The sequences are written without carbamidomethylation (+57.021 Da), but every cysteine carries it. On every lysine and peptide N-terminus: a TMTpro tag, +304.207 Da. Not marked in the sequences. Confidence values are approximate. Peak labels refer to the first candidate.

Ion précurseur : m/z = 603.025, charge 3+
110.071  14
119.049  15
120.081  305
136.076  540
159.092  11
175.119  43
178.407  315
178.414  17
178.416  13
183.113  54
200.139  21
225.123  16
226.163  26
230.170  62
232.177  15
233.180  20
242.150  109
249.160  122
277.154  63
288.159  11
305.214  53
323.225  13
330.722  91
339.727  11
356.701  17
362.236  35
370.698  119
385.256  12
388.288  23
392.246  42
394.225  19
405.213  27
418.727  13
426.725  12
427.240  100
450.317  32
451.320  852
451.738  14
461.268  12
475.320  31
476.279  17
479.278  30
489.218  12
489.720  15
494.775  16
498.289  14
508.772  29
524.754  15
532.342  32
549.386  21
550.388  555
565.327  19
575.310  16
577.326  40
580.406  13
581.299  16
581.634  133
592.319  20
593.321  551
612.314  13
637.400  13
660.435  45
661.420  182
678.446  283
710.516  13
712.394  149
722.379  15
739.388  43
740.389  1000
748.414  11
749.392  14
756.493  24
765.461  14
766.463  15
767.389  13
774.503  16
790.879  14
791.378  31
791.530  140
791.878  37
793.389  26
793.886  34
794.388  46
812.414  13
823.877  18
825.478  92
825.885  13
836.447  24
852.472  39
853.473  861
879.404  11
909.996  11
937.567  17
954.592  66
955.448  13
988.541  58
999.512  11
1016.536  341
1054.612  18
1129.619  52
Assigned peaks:
* 451.320 = y1 +K
* 226.163 = y1^2
* 550.388 = y2 +V
* 678.446 = y3 +Q
* 339.727 = y3^2
* 791.530 = y4 +L
* 954.592 = y5 +Y
* 392.246 = b1 +S
* 479.278 = b2 +S
* 593.321 = b3 +N
* 740.389 = b4 +F
* 853.473 = b5 +L
* 1016.536 = b6 +Y
* 1129.619 = b7 +L
* 660.435 = y3-H2O
* 661.420 = y3-NH3
* 774.503 = y4-NH3
* 937.567 = y5-NH3
* 461.268 = b2-H2O
* 575.310 = b3-H2O
* 722.379 = b4-H2O
* 836.447 = b5-NH3
* 999.512 = b6-NH3
* 565.327 = a3
* 712.394 = a4
* 825.478 = a5
* 988.541 = a6
* 242.150 = int LQ
* 249.160 = int LY-CO
* 277.154 = int LY
* 405.213 = int YLQ
* 120.081 = Imm-F
* 136.076 = Imm-Y
* 305.214 = intact tag
Peptide candidates: {"SSNFLYLQVK": "99%"}
Modified residues: only the fixed ones
Theoretical neutral mass: 1806.0537 Da
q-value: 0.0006

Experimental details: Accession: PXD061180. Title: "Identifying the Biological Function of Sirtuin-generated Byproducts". The sample is from Homo sapiens. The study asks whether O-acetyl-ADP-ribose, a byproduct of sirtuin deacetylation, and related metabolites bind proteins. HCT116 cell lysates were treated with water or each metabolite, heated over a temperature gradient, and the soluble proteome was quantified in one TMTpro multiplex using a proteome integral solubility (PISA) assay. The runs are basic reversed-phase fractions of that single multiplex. Sample details: strain: HCT116; material: cell lysate; extract: soluble fraction after 48-58 °C heat gradient; multiplexed treatments: water control, O-acetyl-ADP-ribose, ADP-ribose, nicotinamide, NAD, AMP (1 mM each). Peptides were generated by digestion with trypsin. MS2 spectra: HCD, acquired on Orbitrap Fusion Lumos.